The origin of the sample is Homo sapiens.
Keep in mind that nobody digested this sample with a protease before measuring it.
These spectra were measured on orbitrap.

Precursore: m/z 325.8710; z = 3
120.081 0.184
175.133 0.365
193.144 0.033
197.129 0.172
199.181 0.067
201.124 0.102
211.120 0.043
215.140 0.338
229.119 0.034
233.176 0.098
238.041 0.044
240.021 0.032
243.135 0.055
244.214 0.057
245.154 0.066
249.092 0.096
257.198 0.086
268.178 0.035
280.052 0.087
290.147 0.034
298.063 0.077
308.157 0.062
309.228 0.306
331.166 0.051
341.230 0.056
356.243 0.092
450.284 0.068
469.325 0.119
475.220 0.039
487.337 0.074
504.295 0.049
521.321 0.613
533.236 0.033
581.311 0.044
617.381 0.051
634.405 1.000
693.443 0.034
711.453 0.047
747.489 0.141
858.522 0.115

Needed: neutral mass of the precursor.
That works out to 974.591 Da: (m/z − 1.00728) × 3.

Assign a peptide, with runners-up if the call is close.
VELLARKF - 99%

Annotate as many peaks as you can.
120.081 -> imm(F); 201.124 -> a2; 215.140 -> EL-CO internal; 229.119 -> b2; 243.135 -> EL internal; 341.230 -> LAR internal; 356.243 -> ARK internal; 450.284 -> y3; 469.325 -> LARK internal; 504.295 -> y4-NH3; 521.321 -> y4; 617.381 -> y5-NH3; 634.405 -> y5; 747.489 -> y6; 858.522 -> y7-H2O

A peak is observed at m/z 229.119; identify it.
m/z 229.119 is due to b2, that is, the first 2 residues (VE), charge 1+.

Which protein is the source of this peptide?
ATP-binding cassette sub-family F member 3 (ABCF3, Q9NUQ8), residues 575 to 582.

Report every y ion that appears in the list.
y3, y4, y5 and y6.